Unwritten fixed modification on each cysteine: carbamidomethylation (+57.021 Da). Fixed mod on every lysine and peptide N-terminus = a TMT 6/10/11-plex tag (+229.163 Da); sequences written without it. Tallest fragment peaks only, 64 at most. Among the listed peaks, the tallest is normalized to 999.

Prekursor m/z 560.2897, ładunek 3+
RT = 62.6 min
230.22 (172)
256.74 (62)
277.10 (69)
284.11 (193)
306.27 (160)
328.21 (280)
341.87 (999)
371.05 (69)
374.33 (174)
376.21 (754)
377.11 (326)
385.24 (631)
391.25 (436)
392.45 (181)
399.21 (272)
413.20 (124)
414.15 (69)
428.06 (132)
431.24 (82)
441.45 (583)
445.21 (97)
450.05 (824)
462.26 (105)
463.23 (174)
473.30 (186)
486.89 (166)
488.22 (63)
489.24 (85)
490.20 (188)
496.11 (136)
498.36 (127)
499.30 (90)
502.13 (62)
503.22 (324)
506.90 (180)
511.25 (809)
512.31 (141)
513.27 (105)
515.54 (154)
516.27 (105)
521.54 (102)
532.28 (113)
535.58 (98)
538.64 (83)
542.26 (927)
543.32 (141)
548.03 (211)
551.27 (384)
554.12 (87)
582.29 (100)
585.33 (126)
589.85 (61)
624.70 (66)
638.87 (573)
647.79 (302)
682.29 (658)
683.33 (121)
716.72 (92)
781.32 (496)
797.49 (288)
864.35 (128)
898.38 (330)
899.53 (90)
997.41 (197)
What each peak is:
385.24 y3
498.36 y4
341.87 y6 2+
797.49 y7
399.21 y7 2+
898.38 y8
450.05 y8 2+
781.32 b5
647.79 b10 2+
864.35 b6-H2O
542.26 b9-H3PO4 2+
638.87 b10-H2O 2+
490.20 b7-H2O 2+ or y9-H2O 2+
548.03 y10 2+ or b8 2+
582.29 y11-H3PO4 2+ or b9-H2O 2+
585.33 y5 or b3
682.29 b4 or y6
997.41 b7 or y9
899.53 y8 isotope
Proposed sequence: STS[Phospho]PVTDPSIPIR
Estimated confidence: 75%
Could also be: S[Phospho]TSPVTDPSIPIR, 10%; ST[Phospho]SPVTDPSIPIR, 5%
Localization is not certain.
Source protein: ETS-related transcription factor Elf-4 (ELF4, Q99607)
Protein positions: 186-198
Neutral mass: 1677.847 Da

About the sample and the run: The sample was prepared from Homo sapiens. Nuclear/cytosolic fractionation; LysC/trypsin digestion, TMT labelling and pooling, Fe-NTA phosphopeptide enrichment, high-pH reversed-phase fractionation (6 fractions); nanoLC on Accucore150 C18, Orbitrap Fusion Lumos, SPS-MS3 TMT. The sample: strain: HEK293T; material: cells; extract: phosphopeptide enrichment (Fe-NTA); fraction: 4. Digestion enzyme: trypsin. Mass spectrometer Orbitrap Fusion Lumos, fragmentation CID. Fragment tolerance: 0.5 m/z.